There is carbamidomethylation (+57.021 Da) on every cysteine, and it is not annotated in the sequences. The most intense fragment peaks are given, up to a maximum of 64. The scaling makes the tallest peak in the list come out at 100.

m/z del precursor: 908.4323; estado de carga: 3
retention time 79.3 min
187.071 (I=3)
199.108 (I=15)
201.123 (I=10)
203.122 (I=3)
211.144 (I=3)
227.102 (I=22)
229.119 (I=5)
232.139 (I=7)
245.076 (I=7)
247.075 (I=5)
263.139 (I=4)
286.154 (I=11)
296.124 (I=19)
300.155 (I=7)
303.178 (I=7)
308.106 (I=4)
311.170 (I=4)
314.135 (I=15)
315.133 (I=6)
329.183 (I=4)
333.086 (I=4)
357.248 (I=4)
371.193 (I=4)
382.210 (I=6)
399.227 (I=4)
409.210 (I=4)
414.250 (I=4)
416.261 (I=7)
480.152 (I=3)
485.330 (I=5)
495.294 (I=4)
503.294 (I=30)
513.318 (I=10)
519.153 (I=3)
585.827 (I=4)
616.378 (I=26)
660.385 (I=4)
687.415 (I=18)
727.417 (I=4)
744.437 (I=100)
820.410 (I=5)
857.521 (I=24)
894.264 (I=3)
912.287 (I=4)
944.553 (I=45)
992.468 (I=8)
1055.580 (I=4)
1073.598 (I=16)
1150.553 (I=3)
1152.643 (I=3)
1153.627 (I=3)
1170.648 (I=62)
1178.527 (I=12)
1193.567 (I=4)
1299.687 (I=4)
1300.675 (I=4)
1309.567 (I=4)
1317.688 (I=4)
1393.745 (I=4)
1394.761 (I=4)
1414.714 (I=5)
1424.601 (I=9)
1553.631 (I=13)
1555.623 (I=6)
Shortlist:
1. KVWVFCGDGEMDEPESLGAISLAGR (prob. 99%)
Elemental formula: C118H183N31O39S2
Calculated monoisotopic mass: 2722.2731 Da
Error: +0.7 ppm
Intensity explained: 85%
Bond coverage: 19 of 24
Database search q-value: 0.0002
Protein: Pyruvate dehydrogenase E1 component (SAMN04488557_0381, A0A1I7MUY2)
Neutral mass: 2722.275 Da
Residues whose order the peaks leave open: K1-W3, G7-D8, G9-E10, G24-R25
Interpreted peaks:
* 187.071 = internal-GE
* 199.108 = internal-EP-CO
* 201.123 = internal-SL
* 211.144 = b2-NH3
* 227.102 = internal-EP
* 232.139 = y2
* 245.076 = internal-DE
* 247.075 = internal-MD
* 286.154 = y3-NH3
* 296.124 = internal-PES-H2O
* 303.178 = y3
* 308.106 = internal-FC
* 314.135 = internal-PES
* 329.183 = internal-SLGA
* 333.086 = internal-CGD
* 414.250 = b3
* 416.261 = y4
* 480.152 = internal-FCGD
* 503.294 = y5
* 513.318 = b4
* 585.827 = y12++
* 616.378 = y6
* 660.385 = b5
* 687.415 = y7
* 727.417 = y8-NH3
* 744.437 = y8
* 820.410 = b6
* 857.521 = y9
* 944.553 = y10
* 992.468 = b8
* 1055.580 = y11-H2O
* 1073.598 = y11
* 1152.643 = y12-H2O
* 1153.627 = y12-NH3
* 1170.648 = y12
* 1178.527 = b10
* 1299.687 = y13
* 1309.567 = b11
* 1414.714 = y14
* 1424.601 = b12
* 1553.631 = b13

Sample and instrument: The sample comes from Hyphomicrobium sp. MC8b. Recorded for this sample: strain: MC8b; material: cells; medium: mineral minimal medium; time: exponential phase; genome: PRJEB40967. The sample was digested using trypsin. Source instrument: Q Exactive HF.